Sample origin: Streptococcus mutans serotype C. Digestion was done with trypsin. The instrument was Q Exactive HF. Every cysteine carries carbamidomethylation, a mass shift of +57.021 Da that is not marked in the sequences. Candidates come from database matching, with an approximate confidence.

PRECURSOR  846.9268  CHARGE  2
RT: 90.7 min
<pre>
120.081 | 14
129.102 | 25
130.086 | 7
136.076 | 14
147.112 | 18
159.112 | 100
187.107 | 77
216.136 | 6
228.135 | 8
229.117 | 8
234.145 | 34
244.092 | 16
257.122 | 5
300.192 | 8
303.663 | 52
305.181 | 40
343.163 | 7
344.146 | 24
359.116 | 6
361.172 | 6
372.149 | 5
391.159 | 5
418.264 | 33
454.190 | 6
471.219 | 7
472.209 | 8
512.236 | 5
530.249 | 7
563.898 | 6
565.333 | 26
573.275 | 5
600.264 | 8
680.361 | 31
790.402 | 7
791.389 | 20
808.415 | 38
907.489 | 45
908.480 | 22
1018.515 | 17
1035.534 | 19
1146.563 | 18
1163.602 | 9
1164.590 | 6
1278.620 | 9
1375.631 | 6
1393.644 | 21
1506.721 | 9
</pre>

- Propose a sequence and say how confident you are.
  SVLDDQQVQDFLASK
Match confidence: confident

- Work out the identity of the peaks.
  120.081  immonium F
129.102  y1-H2O
130.086  y1-NH3
147.112  y1
159.112  a2
187.107  b2
216.136  y2-H2O
228.135  int(QV)
229.117  int(LD)
234.145  y2
244.092  int(DQ)
257.122  int(QQ)
300.192  b3
305.181  y3
343.163  int(VQD)
344.146  int(LDD)
359.116  int(DDQ)
372.149  int(DQQ)
391.159  int(QDF)
418.264  y4
471.219  int(DQQV)
512.236  b5-H2O
530.249  b5
565.333  y5
680.361  y6
790.402  y7-H2O
791.389  y7-NH3
808.415  y7
907.489  y8
1018.515  y9-NH3
1035.534  y9
1146.563  y10-NH3
1163.602  y10
1278.620  y11
1375.631  y12-H2O
1393.644  y12
1506.721  y13

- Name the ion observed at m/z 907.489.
  For m/z 907.489, the assignment is y8: the last 8 residues (VQDFLASK), charge 1+.

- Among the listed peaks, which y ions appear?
  y1, y2, y3, y4, y5, y6, y7, y8, y9, y10, y11, y12 and y13.

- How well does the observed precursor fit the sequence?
  Theoretical m/z 846.9256; mass error +1.4 ppm.

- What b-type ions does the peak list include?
  b2, b3 and b5.